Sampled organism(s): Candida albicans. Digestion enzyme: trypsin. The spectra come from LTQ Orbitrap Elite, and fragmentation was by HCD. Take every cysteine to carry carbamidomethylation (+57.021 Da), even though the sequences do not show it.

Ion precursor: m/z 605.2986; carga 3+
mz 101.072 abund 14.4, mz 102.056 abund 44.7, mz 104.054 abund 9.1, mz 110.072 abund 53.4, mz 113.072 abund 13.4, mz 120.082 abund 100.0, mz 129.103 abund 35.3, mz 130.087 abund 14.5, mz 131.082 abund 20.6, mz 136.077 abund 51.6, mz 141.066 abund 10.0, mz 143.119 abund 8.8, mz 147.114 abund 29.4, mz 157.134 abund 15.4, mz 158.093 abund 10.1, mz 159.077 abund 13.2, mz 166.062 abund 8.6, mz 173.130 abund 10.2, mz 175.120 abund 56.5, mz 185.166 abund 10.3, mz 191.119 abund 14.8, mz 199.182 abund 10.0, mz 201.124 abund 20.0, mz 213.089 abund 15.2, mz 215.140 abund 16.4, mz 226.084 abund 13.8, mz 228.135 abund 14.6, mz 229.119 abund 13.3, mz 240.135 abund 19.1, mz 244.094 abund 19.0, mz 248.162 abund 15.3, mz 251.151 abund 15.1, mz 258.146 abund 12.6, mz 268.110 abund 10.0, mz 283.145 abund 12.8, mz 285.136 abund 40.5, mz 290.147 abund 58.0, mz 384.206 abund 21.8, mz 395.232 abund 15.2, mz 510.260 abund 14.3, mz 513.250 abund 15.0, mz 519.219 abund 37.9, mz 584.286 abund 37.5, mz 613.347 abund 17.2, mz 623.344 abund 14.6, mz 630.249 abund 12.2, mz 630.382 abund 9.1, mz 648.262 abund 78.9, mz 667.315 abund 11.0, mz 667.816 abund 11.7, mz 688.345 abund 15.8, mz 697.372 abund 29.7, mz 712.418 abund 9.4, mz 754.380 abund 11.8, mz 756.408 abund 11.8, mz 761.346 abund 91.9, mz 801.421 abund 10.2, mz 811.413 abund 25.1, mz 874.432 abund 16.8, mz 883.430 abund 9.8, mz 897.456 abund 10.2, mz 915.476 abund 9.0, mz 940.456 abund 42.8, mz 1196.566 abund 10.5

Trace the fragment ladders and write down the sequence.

For precursor m/z 605.2986 and charge 3+: neutral mass 1812.874 Da.

The y-ion series, read from the C-terminus, with a start of 19.018 (water plus a proton):
y1 175.120: +156.102 = R
y2 290.147: +115.027 = D
y4 519.219: +229.072 = perhaps D + N (order unknown)
y5 648.262: +129.043 = E
y6 761.346: +113.084 = L/I
y7 874.432: +113.086 = L/I
Whole peptide (MH+) minus the last y ion: 939.45 = residues left unassigned

Reading the b ions from the N-terminus, with a proton (1.007) as the start:
b2 285.136: +284.129 = perhaps F + H (order unknown)
b3 384.206: +99.070 = V
b4 513.250: +129.044 = E
b5 584.286: +71.036 = A
b6 697.372: +113.086 = L/I
b7 811.413: +114.041 = N
b8 940.456: +129.043 = E

Combined: [284.129]VEALNELLE[229.072]DR. These steps give only the mass of each gap. Any L could be I.

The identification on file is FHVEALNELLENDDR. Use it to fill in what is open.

284.129 Da is FH, whose residues add up to 284.127.
229.072 Da is ND, whose residues add up to 229.070.
The whole peptide comes to 1812.864 Da, against 1812.874 measured.

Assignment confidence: 99%
Annotation:
imm. E	102.056
imm. H	110.072
imm. F	120.082
y1-17	158.093
y1	175.120
internal-VE-28	201.124
internal-NE-18	226.084
internal-LN	228.135
internal-VE	229.119
internal-NE	244.094
b2	285.136
y2	290.147
b3	384.206
b4	513.250
y4	519.219
b5	584.286
y5-18	630.249
y5	648.262
b6	697.372
y6	761.346
b7	811.413
y7	874.432
b8	940.456